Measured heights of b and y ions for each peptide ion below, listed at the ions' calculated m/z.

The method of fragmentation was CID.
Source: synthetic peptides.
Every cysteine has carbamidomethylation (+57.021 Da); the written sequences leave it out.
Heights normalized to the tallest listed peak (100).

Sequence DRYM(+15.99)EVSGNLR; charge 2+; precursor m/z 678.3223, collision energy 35
620.809:100 <y10^2+>
645.368:39 <y6>
546.299:16 <y5>
711.277:10 <b5>
774.410:9 <y7>
1084.509:7 <y9>
810.345:6 <b6>
1181.526:6 <b10>
272.135:6 <b2>
1068.442:5 <b9>
459.267:5 <y4>
921.446:4 <y8>
591.266:4 <b10^2+>
582.234:3 <b4>
897.377:3 <b7>
288.203:2 <y2>
954.399:2 <b8>
435.199:1 <b3>
402.246:1 <y3>
534.724:1 <b9^2+>
449.192:1 <b7^2+>
461.227:1 <y8^2+>
477.703:1 <b8^2+>
542.758:1 <y9^2+>
356.142:1 <b5^2+>
323.188:1 <y6^2+>
387.709:1 <y7^2+>

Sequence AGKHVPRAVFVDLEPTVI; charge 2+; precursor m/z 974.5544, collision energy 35
909.007:100 <b17^2+>
1519.838:46 <b14>
760.423:34 <b14^2+>
910.525:20 <y16^2+>
1277.711:19 <b12>
429.271:17 <y4>
859.473:16 <b16^2+>
1455.821:15 <y13>
1162.684:14 <b11>
916.548:12 <b9>
746.442:8 <b7>
1390.795:8 <b13>
808.949:7 <b15^2+>
639.359:6 <b12^2+>
846.478:6 <y15^2+>
1063.616:5 <b10>
671.397:4 <y6>
786.424:4 <y7>
728.414:4 <y13^2+>
493.288:4 <b5>
885.493:3 <y8>
695.901:3 <b13^2+>
1554.889:3 <y14>
558.313:3 <y5>
939.036:2 <y17^2+>
817.479:2 <b8>
532.312:2 <b10^2+>
1032.561:2 <y9>
590.341:2 <b6>
1131.630:1 <y10>
332.218:1 <y3>
1691.948:1 <y15>
1202.667:1 <y11>
777.948:1 <y14^2+>
1717.938:1 <b16>

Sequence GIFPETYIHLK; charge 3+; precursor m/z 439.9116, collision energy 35
574.311:100 <y9^2+>
500.777:10 <y8^2+>
171.113:5 <b2>
318.181:2 <b3>
387.729:1 <y6^2+>
452.250:1 <y7^2+>
774.451:1 <y6>
510.340:1 <y4>
397.256:1 <y3>
260.197:1 <y2>
337.205:1 <y5^2+>
903.493:1 <y7>
415.234:1 <b4>
673.403:1 <y5>
544.277:1 <b5>
529.769:1 <b9^2+>
586.311:1 <b10^2+>
199.132:1 <y3^2+>
645.324:1 <b6>
255.674:1 <y4^2+>
147.113:1 <y1>
808.388:1 <b7>
630.853:1 <y10^2+>

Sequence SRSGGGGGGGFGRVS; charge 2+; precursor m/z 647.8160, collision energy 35
545.760:100 <b13^2+>
604.300:31 <y14^2+>
1051.492:28 <y13>
595.295:26 <b14^2+>
964.460:14 <y12>
877.391:10 <b11>
730.323:9 <b10>
850.417:9 <y10>
934.413:7 <b12>
907.438:7 <y11>
793.395:7 <y9>
736.374:6 <y8>
565.309:6 <y5>
622.331:5 <y6>
244.140:5 <b2>
673.301:4 <b9>
616.280:4 <b8>
679.352:4 <y7>
418.241:4 <y4>
559.258:4 <b7>
502.237:3 <b6>
445.215:2 <b5>
526.249:2 <y13^2+>
331.172:2 <b3>
388.194:2 <b4>
467.710:2 <b12^2+>
439.199:1 <b11^2+>
482.733:1 <y12^2+>
361.219:1 <y3>
454.223:1 <y11^2+>
365.665:1 <b10^2+>
205.118:1 <y2>
1207.593:1 <y14>
397.201:1 <y9^2+>
337.154:1 <b9^2+>
280.133:1 <b7^2+>
308.644:1 <b8^2+>
340.180:1 <y7^2+>
1090.514:1 <b13>
1189.582:1 <b14>

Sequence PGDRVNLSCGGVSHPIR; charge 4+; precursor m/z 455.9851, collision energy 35
575.293:100 <y16^3+>
385.256:66 <y3>
491.748:38 <y9^2+>
411.733:33 <y8^2+>
535.264:31 <y10^2+>
609.347:20 <y5>
556.286:17 <y15^3+>
420.222:16 <b8^2+>
376.706:14 <b7^2+>
522.315:14 <y4>
650.309:12 <b13^2+>
305.177:11 <y5^2+>
557.259:10 <b11^2+>
479.561:10 <b14^3+>
639.321:8 <b6>
320.164:8 <b6^2+>
517.944:8 <y14^3+>
500.237:7 <b9^2+>
606.793:7 <b12^2+>
591.806:6 <y11^2+>
383.222:6 <y7^2+>
357.178:6 <y10^3+>
328.168:6 <y9^3+>
261.661:6 <y4^2+>
752.405:5 <b7>
426.210:5 <b4>
549.607:5 <b16^3+>
193.132:4 <y3^2+>
525.278:4 <b5>
174.776:4 <y4^3+>
175.119:4 <y1>
274.824:3 <y8^3+>
528.748:3 <b10^2+>
288.203:3 <y2>
839.437:3 <b8>
822.458:3 <y8>
648.828:3 <y12^2+>
432.887:3 <y12^3+>
765.437:3 <y7>
718.839:2 <b14^2+>
354.711:2 <y6^2+>
394.873:2 <y11^3+>
270.108:2 <b3>
1113.511:2 <b11>
708.415:2 <y6>
263.143:1 <b5^2+>
155.081:1 <b2>
511.912:1 <b15^3+>
982.489:1 <y9>
203.787:1 <y5^3+>
776.412:1 <y14^2+>
698.362:1 <y13^2+>
236.810:1 <y6^3+>
999.468:1 <b9>
255.817:1 <y7^3+>
833.926:1 <y15^2+>
1069.521:1 <y10>
1299.611:1 <b13>
1182.605:1 <y11>

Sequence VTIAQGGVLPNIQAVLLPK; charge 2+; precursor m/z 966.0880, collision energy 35
1092.678:100 <y10>
1205.762:57 <y11>
839.499:18 <b9>
1418.873:17 <y14>
726.414:11 <b8>
1362.774:9 <b14>
1361.851:9 <y13>
1688.010:7 <b17>
1304.830:6 <y12>
1574.927:5 <b16>
640.439:4 <y6>
866.030:4 <y17^2+>
768.498:4 <y7>
470.334:3 <y4>
357.250:3 <y3>
1461.842:3 <b15>
1546.932:3 <y15>
1163.678:2 <b12>
513.303:2 <b5>
627.346:2 <b7>
570.325:2 <b6>
681.429:2 <y13^2+>
569.402:1 <y5>
995.625:1 <y9>
881.582:1 <y8>
385.245:1 <b4>
1291.737:1 <b13>
1050.594:1 <b11>
936.551:1 <b10>
498.316:1 <y9^2+>
546.842:1 <y10^2+>
314.207:1 <b3>
1617.969:1 <y16>
603.384:1 <y11^2+>
916.554:1 <y18^2+>
1731.053:1 <y17>

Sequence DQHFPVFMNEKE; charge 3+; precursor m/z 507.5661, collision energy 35
362.674:100 <b6^2+>
399.179:88 <y6^2+>
797.350:85 <y6>
381.152:85 <b3>
724.341:76 <b6>
519.241:74 <y4>
650.281:73 <y5>
436.208:55 <b7^2+>
687.319:39 <b11^2+>
325.644:30 <y5^2+>
871.410:26 <b7>
313.140:21 <b5^2+>
639.303:13 <y10^2+>
528.220:12 <b4>
625.273:11 <b5>
405.198:11 <y3>
623.271:9 <b10^2+>
148.060:7 <y1>
558.750:7 <b9^2+>
276.155:7 <y2>
244.093:4 <b2>
497.239:4 <y8^2+>
448.713:4 <y7^2+>
203.103:3 <y3^2+>
260.124:3 <y4^2+>
1002.450:3 <b8>
1245.536:2 <b10>
703.332:2 <y11^2+>
896.418:2 <y7>
1116.493:1 <b9>
191.079:1 <b3^2+>
993.471:1 <y8>